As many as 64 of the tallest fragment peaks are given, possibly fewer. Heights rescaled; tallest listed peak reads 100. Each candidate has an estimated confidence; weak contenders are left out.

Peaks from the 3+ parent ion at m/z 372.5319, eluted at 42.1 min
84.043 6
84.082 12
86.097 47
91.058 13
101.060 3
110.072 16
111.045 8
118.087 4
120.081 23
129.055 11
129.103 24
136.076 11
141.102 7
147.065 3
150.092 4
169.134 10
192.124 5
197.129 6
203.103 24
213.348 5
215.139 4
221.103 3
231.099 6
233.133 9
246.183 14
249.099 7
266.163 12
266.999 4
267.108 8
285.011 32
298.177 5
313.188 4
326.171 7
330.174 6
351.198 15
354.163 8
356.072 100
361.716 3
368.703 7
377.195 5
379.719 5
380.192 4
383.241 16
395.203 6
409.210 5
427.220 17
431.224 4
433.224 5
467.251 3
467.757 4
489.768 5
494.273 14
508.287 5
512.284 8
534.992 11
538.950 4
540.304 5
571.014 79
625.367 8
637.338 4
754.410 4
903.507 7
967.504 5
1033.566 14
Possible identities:
  M[+15.9949]LTEIEHKV (high)
Mods: oxidation on M1; Formula: C48H82N12O16S; Monoisotopic mass: 1114.5692 Da; Share of listed intensity explained: 32%; Bonds covered: 6 of 8; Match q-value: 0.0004; Protein: Nesprin-2 (SYNE2, Q8WXH0); Species: Homo sapiens; Residues whose order the peaks leave open: M1-T3
Identified fragments: imm K-NH3 84.082 | imm L/I 86.097 | imm H 110.072 | y1+ 118.087 | y3++ 192.124 | b2-CH4SO+ 197.129 | a2+ 233.133 | y2+ 246.183 | b3-CH4SO+ 298.177 | y5++ 313.188 | p-CH4SO+++ 351.198 | y6-H2O++ 368.703 | int(EHK-H2O) 377.195 | int(IEH) 380.192 | y3+ 383.241 | int(EHK) 395.203 | b4-CH4SO+ 427.220 | y4-H2O+ 494.273 | int(IEHK) 508.287 | y4+ 512.284 | b5-CH4SO+ 540.304 | y5+ 625.367 | y6+ 754.410

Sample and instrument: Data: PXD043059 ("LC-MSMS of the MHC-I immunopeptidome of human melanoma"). The sample was taken from Homo sapiens. Experimental condition: extract: MHC class I immunoprecipitated peptides. There was no protease digestion in this experiment. The spectra were recorded on orbitrap.